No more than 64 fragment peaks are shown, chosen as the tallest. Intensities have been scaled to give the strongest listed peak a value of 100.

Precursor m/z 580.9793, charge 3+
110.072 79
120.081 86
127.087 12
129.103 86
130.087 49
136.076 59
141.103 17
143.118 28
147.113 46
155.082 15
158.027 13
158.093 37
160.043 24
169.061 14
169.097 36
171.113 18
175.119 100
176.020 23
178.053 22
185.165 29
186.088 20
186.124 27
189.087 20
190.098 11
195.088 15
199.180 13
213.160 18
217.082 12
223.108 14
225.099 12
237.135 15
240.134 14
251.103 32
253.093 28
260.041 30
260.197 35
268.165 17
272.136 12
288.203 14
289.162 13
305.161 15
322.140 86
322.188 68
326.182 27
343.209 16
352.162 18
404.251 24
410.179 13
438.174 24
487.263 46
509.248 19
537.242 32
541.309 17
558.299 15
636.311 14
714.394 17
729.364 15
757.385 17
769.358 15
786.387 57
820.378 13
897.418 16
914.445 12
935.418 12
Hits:
#1 VK[+57.0215]AFGPGLQGGNAGSPAR 20%
#2 [+57.0215]-VKAFGPGLQGGNAGSPAR 15%
Ions assigned for the first candidate:
110.072 79 unassigned
120.081 86 immonium F
127.087 12 unassigned
129.103 86 unassigned
130.087 49 unassigned
136.076 59 unassigned
141.103 17 unassigned
143.118 28 unassigned
147.113 46 unassigned
155.082 15 unassigned
158.027 13 unassigned
158.093 37 y1-NH3
160.043 24 unassigned
169.061 14 unassigned
169.097 36 unassigned
171.113 18 unassigned
175.119 100 y1
176.020 23 unassigned
178.053 22 unassigned
185.165 29 unassigned
186.088 20 unassigned
186.124 27 unassigned
189.087 20 unassigned
190.098 11 unassigned
195.088 15 unassigned
199.180 13 unassigned
213.160 18 unassigned
217.082 12 unassigned
223.108 14 unassigned
225.099 12 unassigned
237.135 15 unassigned
240.134 14 unassigned
251.103 32 unassigned
253.093 28 unassigned
260.041 30 unassigned
260.197 35 unassigned
268.165 17 b2-NH3
272.136 12 unassigned
288.203 14 unassigned
289.162 13 unassigned
305.161 15 unassigned
322.140 86 unassigned
322.188 68 unassigned
326.182 27 y3-NH3
343.209 16 y3
352.162 18 unassigned
404.251 24 unassigned
410.179 13 unassigned
438.174 24 unassigned
487.263 46 y5
509.248 19 unassigned
537.242 32 unassigned
541.309 17 unassigned
558.299 15 y6
636.311 14 unassigned
714.394 17 b7
729.364 15 y8
757.385 17 unassigned
769.358 15 y9-NH3
786.387 57 y9
820.378 13 unassigned
897.418 16 y10-NH3
914.445 12 y10
935.418 12 unassigned

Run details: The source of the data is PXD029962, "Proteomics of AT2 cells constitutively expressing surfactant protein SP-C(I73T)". Biological source: Mus musculus. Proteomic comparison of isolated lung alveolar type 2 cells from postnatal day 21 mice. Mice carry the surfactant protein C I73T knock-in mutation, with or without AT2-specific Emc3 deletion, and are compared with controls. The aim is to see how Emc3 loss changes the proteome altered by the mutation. The sample: strain: C57BL/6J; material: isolated lung alveolar type 2 cells; genotype: wild type (WT/CreERT). Digestion was done with trypsin. MS/MS on Q Exactive HF, fragmentation by HCD.